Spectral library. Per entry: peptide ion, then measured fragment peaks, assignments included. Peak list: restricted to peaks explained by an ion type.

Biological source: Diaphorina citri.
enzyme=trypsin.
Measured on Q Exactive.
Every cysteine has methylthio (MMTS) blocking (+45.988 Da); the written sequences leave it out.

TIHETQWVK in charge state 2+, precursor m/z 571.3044
m/z=84.045, I=15 "imm(E-18)"; m/z=84.081, I=53 "imm(K-17)"; m/z=86.097, I=56 "imm(L/I)"; m/z=101.071, I=14 "imm(Q)"; m/z=102.055, I=12 "imm(E)"; m/z=110.071, I=100 "imm(H)"; m/z=129.102, I=61 "y1-18"; m/z=130.086, I=29 "y1-17"; m/z=147.113, I=54 "y1"; m/z=159.091, I=36 "imm(W)";
m/z=187.144, I=94 "a2"; m/z=215.139, I=17 "b2"; m/z=239.113, I=6 "int(HE-28)"; m/z=246.180, I=8 "y2"; m/z=251.149, I=7 "int(IH)"; m/z=267.109, I=19 "int(HE)"; m/z=334.185, I=5 "b3-18"; m/z=352.198, I=17 "b3"; m/z=368.157, I=8 "int(HET)"; m/z=432.258, I=8 "y3";
m/z=455.231, I=7 "y7-18^2"; m/z=464.238, I=81 "y7^2"; m/z=496.215, I=12 "int(HETQ)"; m/z=661.370, I=15 "y5"; m/z=692.341, I=7 "b6-18"; m/z=710.349, I=8 "b6"; m/z=790.412, I=25 "y6"; m/z=927.466, I=22 "y7"
Reliability: very high, 99%

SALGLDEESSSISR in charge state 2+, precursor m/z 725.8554
m/z=131.081, I=42 "a2"; m/z=143.118, I=11 "int(LG-28)"; m/z=159.076, I=53 "b2"; m/z=171.112, I=17 "int(LG)"; m/z=175.119, I=18 "y1"; m/z=245.079, I=12 "int(DE)"; m/z=254.149, I=11 "b3-18"; m/z=262.151, I=15 "y2"; m/z=272.160, I=26 "b3"; m/z=311.172, I=25 "b4-18";
m/z=329.181, I=39 "b4"; m/z=399.225, I=13 "int(LGLD)"; m/z=414.271, I=16 "a5"; m/z=442.266, I=8 "b5"; m/z=462.266, I=13 "y4"; m/z=549.299, I=17 "y5"; m/z=636.331, I=49 "y6"; m/z=717.340, I=7 "precursor-17^2"; m/z=765.376, I=39 "y7"; m/z=894.417, I=52 "y8";
m/z=1009.443, I=100 "y9"; m/z=1122.528, I=31 "y10"; m/z=1179.546, I=89 "y11"
Reliability: very high, 99%

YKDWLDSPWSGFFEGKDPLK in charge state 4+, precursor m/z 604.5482
m/z=167.081, I=9 "int(SP-18)"; m/z=183.150, I=22 "int(PL-28)"; m/z=185.092, I=9 "int(SP)"; m/z=211.143, I=18 "int(PL)"; m/z=242.185, I=10 "y2-18"; m/z=244.127, I=9 "int(KD)"; m/z=256.142, I=38 "int(PW-28)"; m/z=260.197, I=18 "y2"; m/z=274.119, I=18 "int(WS)"; m/z=277.119, I=10 "int(FE)";
m/z=284.140, I=36 "int(PW)"; m/z=292.129, I=11 "int(SGF)"; m/z=292.164, I=12 "b2"; m/z=302.114, I=19 "int(DW)"; m/z=315.166, I=10 "int(EGK)"; m/z=357.249, I=100 "y3"; m/z=575.254, I=11 "b4-18"; m/z=576.256, I=15 "b4-17"; m/z=612.815, I=18 "y11^2"; m/z=657.392, I=28 "y6";
m/z=706.358, I=23 "b5"; m/z=754.392, I=13 "y13^2"; m/z=786.430, I=26 "y7"; m/z=821.383, I=11 "b6"; m/z=908.423, I=16 "b7"; m/z=933.504, I=26 "y8"; m/z=1224.638, I=17 "y11"
Reliability: very high, 99%

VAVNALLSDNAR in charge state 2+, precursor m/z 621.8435
m/z=86.097, I=100 "imm(L/I)"; m/z=143.118, I=20 "a2"; m/z=171.113, I=32 "b2"; m/z=175.119, I=13 "y1"; m/z=285.156, I=12 "int(AVN)"; m/z=356.191, I=11 "int(AVNA)"; m/z=360.198, I=10 "y3"; m/z=367.197, I=10 "b4-17"; m/z=455.262, I=7 "b5"; m/z=475.220, I=6 "y4";
m/z=562.263, I=27 "y5"; m/z=675.339, I=30 "y6"; m/z=788.428, I=32 "y7"; m/z=859.467, I=21 "y8"; m/z=956.489, I=7 "y9-17"; m/z=973.507, I=27 "y9"; m/z=1072.571, I=10 "y10"
Reliability: very high, 99%

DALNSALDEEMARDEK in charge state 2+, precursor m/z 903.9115
m/z=129.102, I=28 "y1-18"; m/z=147.113, I=26 "y1"; m/z=159.076, I=27 "a2"; m/z=185.127, I=11 "int(AL)"; m/z=187.071, I=68 "b2"; m/z=202.082, I=23 "int(NS)"; m/z=228.133, I=26 "int(LN)"; m/z=258.145, I=50 "y2-18"; m/z=276.152, I=55 "y2"; m/z=300.154, I=63 "b3";
m/z=391.182, I=14 "y3"; m/z=414.196, I=20 "b4"; m/z=501.229, I=35 "b5"; m/z=547.279, I=20 "y4"; m/z=554.253, I=18 "b6-18"; m/z=555.241, I=15 "b6-17"; m/z=572.269, I=20 "b6"; m/z=618.320, I=24 "y5"; m/z=668.335, I=17 "b7-17"; m/z=749.364, I=37 "y6";
m/z=754.335, I=42 "y13^2"; m/z=810.878, I=30 "y14^2"; m/z=846.402, I=21 "y15^2"; m/z=846.901, I=29 "y15^2 13C"; m/z=878.396, I=19 "y7"; m/z=894.915, I=23 "precursor-18^2"; m/z=895.405, I=52 "precursor-17^2"; m/z=1007.450, I=83 "y8"; m/z=1122.461, I=97 "y9"; m/z=1235.561, I=100 "y10";
m/z=1306.591, I=76 "y11"; m/z=1393.626, I=52 "y12"; m/z=1507.666, I=55 "y13"; m/z=1531.677, I=34 "b14"; m/z=1532.687, I=36 "b14 13C"
Reliability: very high, 99%